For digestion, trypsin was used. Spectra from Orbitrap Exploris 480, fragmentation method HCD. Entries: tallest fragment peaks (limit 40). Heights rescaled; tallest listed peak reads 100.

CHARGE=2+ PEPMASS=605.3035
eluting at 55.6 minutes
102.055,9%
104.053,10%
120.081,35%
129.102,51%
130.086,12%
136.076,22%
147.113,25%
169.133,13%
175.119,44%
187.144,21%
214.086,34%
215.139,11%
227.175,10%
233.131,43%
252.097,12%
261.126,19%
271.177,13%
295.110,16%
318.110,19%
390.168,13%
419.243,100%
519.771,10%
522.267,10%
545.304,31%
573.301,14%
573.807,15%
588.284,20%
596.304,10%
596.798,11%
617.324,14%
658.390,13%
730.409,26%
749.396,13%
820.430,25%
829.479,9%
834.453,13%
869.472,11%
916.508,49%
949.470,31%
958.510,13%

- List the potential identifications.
  M(ox)LEANINNFK (confidence 90%)

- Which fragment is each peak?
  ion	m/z
y1-H2O	129.102
a2	233.131
Imm-F	120.081
y8	949.470
y7	820.430
y1	147.113
b2	261.126
p-CH4SO^2+i	573.807
p-CH4SO^2	573.301
b3	390.168
y6	749.396
y1-NH3	130.086
Imm-M	104.053
y4	522.267
Imm-E	102.055

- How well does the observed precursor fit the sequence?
  With a calculated m/z of 605.3003, the error comes to +5.4 ppm.

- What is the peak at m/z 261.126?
  That's b2 at m/z 261.126, in other words the first 2 residues (ML), charge 1+.